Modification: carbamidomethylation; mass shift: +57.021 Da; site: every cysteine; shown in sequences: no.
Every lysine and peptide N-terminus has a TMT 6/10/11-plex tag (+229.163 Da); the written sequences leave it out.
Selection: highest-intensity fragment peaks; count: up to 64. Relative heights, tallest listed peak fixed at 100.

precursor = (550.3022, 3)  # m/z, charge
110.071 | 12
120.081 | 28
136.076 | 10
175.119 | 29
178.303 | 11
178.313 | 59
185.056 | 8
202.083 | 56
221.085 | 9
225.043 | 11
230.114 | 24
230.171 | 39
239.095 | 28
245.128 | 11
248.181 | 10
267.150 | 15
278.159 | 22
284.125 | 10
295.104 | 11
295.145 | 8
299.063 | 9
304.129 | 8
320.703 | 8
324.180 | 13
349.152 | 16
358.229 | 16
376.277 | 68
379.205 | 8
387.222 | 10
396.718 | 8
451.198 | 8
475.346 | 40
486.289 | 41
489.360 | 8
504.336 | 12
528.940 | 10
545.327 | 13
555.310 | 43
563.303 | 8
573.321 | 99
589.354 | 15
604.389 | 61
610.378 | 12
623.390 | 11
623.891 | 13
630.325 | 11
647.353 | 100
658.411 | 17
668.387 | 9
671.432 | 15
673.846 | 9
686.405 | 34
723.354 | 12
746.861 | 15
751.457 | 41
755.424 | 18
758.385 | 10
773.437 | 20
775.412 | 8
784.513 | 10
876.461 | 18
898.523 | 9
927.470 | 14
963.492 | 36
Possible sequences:
#1 GAQSISTQPFLDR	confident
Formula: C69[13C]4H118N19[15N]O23; Cleavages seen: 8 of 12; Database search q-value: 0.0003; Measured neutral mass: 1647.885 Da; Residues whose order the peaks leave open: G1-A2, P9-D12
Identified fragments:
- 120.081: imm F
- 175.119: y1
- 230.171: tag ion
- 324.180: y5++
- 358.229: b2
- 379.205: y6-H2O++
- 486.289: b3
- 545.327: a4
- 555.310: b4-H2O
- 573.321: b4
- 630.325: y5-NH3
- 647.353: y5
- 658.411: a5
- 686.405: b5
- 755.424: b6-H2O
- 758.385: y6-NH3
- 773.437: b6
- 775.412: y6
- 876.461: y7
- 963.492: y8

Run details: The material is from Arabidopsis thaliana. Sample details: strain: Col-4; material: seedlings; genotype: wild type; medium: half-strength Murashige and Skoog, 1% sucrose, agar; fraction: 5. The protease used was trypsin. Precursors were fragmented using HCD; instrument: Orbitrap Fusion Lumos.